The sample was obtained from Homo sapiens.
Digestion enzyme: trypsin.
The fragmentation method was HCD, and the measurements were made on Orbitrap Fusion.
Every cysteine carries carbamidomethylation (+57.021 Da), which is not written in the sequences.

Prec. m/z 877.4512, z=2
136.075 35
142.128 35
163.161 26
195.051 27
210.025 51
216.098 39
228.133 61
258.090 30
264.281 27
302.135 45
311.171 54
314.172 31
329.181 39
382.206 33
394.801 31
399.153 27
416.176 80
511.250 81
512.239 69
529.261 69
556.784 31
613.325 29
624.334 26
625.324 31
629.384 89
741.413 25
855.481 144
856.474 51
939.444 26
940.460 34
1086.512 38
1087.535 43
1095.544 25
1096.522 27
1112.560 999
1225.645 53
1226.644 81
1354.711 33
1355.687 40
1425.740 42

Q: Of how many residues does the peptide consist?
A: Its length is 15 residues.

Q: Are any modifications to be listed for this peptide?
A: No, none.

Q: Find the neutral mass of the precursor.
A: It is 1752.888 Da, since (m/z − 1.00728) × 2 gives that value.

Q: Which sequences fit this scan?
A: LNTAEIPCPEPIMLR
ID confidence: firm
Other contenders: -

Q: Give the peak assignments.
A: 216.098 NT internal | 228.133 b2 | 258.090 PC internal | 302.135 TAE internal | 311.171 b3-H2O | 314.172 AEI internal | 329.181 b3 | 382.206 b4-H2O | 416.176 NTAE internal | 511.250 b5-H2O | 512.239 b5-NH3 | 529.261 b5 | 556.784 y9++ | 613.325 y10++ | 624.334 b6-H2O | 625.324 b6-NH3 | 629.384 y5 | 855.481 y7 | 1095.544 y9-NH3 | 1112.560 y9 | 1225.645 y10 | 1354.711 y11 | 1425.740 y12

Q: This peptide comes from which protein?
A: Serine/threonine-protein kinase RIO1 (RIOK1, Q9BRS2), residues 257 to 271.

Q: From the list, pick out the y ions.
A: y5, y7, y9, y10, y11 and y12.

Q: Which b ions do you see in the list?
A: b2, b3 and b5.